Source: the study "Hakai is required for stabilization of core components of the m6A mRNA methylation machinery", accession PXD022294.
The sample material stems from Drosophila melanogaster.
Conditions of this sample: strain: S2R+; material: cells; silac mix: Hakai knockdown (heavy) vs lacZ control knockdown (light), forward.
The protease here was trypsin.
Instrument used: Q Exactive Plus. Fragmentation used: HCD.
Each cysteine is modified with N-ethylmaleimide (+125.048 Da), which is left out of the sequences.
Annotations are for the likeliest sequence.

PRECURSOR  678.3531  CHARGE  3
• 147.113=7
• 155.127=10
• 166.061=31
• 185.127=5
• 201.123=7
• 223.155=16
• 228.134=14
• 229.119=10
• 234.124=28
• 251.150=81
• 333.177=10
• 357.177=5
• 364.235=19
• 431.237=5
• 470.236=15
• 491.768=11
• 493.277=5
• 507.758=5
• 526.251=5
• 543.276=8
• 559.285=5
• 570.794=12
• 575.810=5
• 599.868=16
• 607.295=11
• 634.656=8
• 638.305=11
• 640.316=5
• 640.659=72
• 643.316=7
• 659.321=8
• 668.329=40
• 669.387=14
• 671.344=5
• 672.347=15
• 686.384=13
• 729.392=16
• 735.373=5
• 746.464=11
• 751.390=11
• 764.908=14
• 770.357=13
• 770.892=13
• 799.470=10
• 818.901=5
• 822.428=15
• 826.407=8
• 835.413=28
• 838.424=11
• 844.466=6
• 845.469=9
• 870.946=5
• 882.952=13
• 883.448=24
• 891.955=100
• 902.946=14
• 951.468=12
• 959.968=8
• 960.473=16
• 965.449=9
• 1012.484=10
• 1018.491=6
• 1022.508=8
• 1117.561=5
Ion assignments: 147.113 is y1, 333.177 is y3, 470.236 is y4, 607.295 is y5, 770.357 is y6, 883.448 is y7, 1012.484 is y8, 570.794 is y9^2, 735.373 is y12^2, 770.892 is y13^2, 835.413 is y14^2, 891.955 is y15^2, 640.659 is y16^3, 251.150 is b2, 364.235 is b3, 493.277 is b4, 575.810 is b10^2, 826.407 is y14-H2O^2, 882.952 is y15-H2O^2, 870.946 is b15-NH3^2, 223.155 is a2, 672.347 is parent-H2O^3, 201.123 is int LD-CO, 229.119 is int LD
Candidates:
1. IHLEATLDKELYHHGEK (99%)
Elemental formula: C91H141N25O28
Calculated mass: 2032.0378 Da
Precursor mass error: -0.2 ppm
Share of listed intensity explained: 53%
Cleavages seen: 13 of 16
From protein: Kurtz arrestin (krz, Q9V393)
Protein positions: 237-253
Protein's organism: Drosophila melanogaster
Neutral mass: 2032.037 Da
Probably co-isolated: INEM[Oxidation]AVQIVEQSKDQQR, 3+, precursor 678.01. Ions: 228.134 is b2, 357.177 is b3, 431.237 is y3, 1018.491 is y8, 1117.561 is y9